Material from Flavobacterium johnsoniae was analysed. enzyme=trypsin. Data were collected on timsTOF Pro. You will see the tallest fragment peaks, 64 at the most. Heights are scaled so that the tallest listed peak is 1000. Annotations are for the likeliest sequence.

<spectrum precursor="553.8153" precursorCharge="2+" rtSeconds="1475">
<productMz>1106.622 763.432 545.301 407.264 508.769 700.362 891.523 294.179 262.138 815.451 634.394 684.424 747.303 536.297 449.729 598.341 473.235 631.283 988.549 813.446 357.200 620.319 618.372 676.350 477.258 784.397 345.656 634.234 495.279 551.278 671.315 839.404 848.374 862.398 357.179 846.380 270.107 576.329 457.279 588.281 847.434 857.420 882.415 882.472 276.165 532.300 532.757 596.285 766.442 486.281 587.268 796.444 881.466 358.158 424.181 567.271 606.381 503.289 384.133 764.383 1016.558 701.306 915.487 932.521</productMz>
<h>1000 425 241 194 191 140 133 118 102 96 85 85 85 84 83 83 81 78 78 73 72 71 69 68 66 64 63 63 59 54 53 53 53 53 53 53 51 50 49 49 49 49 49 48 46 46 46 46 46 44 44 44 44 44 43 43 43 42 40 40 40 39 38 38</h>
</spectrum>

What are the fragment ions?
294.179 y2, 407.264 y3, 634.394 y5, 763.432 y6, 891.523 y7, 503.289 y8++, 473.235 b4, 700.362 b6, 813.446 b7, 988.549 y8-NH3, 545.301 precursor-NH3++, 1106.622 precursor, 357.179 int. ENI

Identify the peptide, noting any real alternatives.
TNKENIIFK (prob. 0.99)

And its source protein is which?
beta-N-acetylhexosaminidase (BKM63_00045, A0A1J7CVK0), residues 706 to 714 (not unique: other genes encoding it, 1).

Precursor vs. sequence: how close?
The calculated m/z equals 553.8139; accordingly, the error equals +2.6 ppm.

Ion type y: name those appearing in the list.
y2, y3, y5, y6, y7 and y8.

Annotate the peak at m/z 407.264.
The signal at m/z 407.264 corresponds to y3, namely the last 3 residues (IFK), charge 1+.